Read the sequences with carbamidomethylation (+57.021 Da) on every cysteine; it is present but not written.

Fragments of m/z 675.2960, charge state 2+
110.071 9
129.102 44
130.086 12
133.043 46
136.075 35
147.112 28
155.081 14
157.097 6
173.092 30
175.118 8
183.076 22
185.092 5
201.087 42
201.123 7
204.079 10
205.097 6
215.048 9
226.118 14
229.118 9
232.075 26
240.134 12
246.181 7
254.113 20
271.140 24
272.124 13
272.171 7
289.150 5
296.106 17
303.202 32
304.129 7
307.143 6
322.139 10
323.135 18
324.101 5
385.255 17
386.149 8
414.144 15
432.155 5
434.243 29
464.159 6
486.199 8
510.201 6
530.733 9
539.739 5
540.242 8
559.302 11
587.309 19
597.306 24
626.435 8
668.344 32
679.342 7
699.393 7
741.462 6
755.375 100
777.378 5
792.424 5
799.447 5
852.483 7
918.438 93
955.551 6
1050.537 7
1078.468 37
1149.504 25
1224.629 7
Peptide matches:
  EAACYSAYMGVK	0.99
Theoretical neutral mass: 1348.5792 Da; Error: -1.3 ppm; Backbone bonds with an ion: 10 of 11; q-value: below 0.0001; Residues whose order the peaks leave open: E1-A2
Matched peaks:
  129.102 y1-H2O
  130.086 y1-NH3
  133.043 immonium C(cam)
  136.075 immonium Y
  147.112 y1
  157.097 internal-GV
  173.092 a2
  183.076 b2-H2O
  201.087 b2
  204.079 internal-AC-CO
  232.075 internal-AC
  246.181 y2
  254.113 b3-H2O
  272.124 b3
  296.106 internal-CY-CO
  303.202 y3
  304.129 internal-YSA-H2O
  322.139 internal-YSA
  324.101 internal-CY
  414.144 b4-H2O
  432.155 b4
  434.243 y4
  530.733 y9-H2O 2+
  539.739 y9 2+
  597.306 y5
  668.344 y6
  755.375 y7
  918.438 y8
  1078.468 y9
  1149.504 y10

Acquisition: The biological source of the sample is Prevotella intermedia ATCC 25611 = DSM 20706. Cells lysed and fractionated; SDS-PAGE into 12 gel segments, in-gel trypsin digestion; Dionex UHPLC with Orbitrap Fusion Lumos, FAIMS, HCD/CID/ETD/EThcD. Proteins were subjected to digestion with trypsin. Data were collected on Orbitrap Fusion Lumos.